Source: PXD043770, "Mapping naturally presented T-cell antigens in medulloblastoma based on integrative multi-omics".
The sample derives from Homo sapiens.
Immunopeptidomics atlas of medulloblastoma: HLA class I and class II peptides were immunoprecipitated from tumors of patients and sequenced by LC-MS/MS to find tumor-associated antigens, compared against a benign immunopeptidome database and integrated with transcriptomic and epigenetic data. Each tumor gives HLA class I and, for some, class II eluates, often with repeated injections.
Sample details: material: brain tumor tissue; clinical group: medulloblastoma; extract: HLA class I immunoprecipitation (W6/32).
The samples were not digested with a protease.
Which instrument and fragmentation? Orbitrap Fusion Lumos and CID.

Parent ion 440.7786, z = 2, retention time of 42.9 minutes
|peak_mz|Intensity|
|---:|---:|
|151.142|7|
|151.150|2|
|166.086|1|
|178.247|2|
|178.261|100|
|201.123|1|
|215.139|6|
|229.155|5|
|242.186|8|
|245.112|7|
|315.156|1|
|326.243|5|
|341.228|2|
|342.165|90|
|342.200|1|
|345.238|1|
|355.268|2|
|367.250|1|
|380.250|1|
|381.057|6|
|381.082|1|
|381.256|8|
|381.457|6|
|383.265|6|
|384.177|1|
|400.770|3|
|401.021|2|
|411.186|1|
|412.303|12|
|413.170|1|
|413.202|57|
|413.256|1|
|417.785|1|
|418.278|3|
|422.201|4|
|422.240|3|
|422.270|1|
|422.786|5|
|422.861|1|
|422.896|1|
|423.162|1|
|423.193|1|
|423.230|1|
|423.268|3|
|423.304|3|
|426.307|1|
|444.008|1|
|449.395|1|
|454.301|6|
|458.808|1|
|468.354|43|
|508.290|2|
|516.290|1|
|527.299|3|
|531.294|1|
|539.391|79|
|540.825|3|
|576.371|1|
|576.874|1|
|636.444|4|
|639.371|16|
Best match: IKIIAPPE
Reliability: high, 99%
Modified residues: none
Elemental formula: C42H73N9O11
Theoretical neutral mass: 879.5430 Da
Share of listed intensity explained: 57%
Cleavages seen: 6 of 7
Observed mass: 879.543 Da
Order taken from the database: I1-K2
Fragment annotation:
| m/z | ion |
|---|---|
| 242.19 | b2+ |
| 245.11 | y2+ |
| 342.17 | y3+ |
| 355.27 | b3+ |
| 367.25 | b7++ |
| 413.20 | y4+ |
| 426.31 | int. KIIA |
| 468.35 | b4+ |
| 539.39 | b5+ |
| 636.44 | b6+ |
| 639.37 | y6+ |